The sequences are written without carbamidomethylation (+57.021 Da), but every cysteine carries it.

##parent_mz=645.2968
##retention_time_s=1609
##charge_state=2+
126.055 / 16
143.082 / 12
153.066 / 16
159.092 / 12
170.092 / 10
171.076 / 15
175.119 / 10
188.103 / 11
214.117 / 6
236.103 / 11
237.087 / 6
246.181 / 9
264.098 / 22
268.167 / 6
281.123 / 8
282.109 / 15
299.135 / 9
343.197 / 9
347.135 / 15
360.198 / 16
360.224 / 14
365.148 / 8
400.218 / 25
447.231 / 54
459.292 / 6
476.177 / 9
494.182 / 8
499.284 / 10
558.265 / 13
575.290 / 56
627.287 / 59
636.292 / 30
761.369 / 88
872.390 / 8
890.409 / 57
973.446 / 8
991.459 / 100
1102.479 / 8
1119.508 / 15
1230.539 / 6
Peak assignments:
ion	m/z
y1 +R	175.12
y3 +GQ	360.20
y4 +S	447.23
y5 +Q	575.29
y6 +W	761.37
y7 +E	890.41
y8 +T	991.46
y9 +Q	1119.51
b1 +[+42.0106]-Q	171.08
b2 +Q	299.14
y5-NH3	558.27
y8-H2O	973.45
y9-NH3	1102.48
b2-H2O	281.12
b2-NH3	282.11
a1	143.08
parent-H2O++	636.29
imm. W	159.09
Putative IDs:
1) [+42.0106]-QQTEWQSGQR, 99%
Modifications: acetylation on the N-terminus
Formula: C53H80N18O20
Theoretical neutral mass: 1288.5796 Da
Backbone bonds with an ion: 8 of 9

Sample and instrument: The specimen is from Homo sapiens. Proteins were subjected to digestion with trypsin. MS/MS fragmentation: HCD.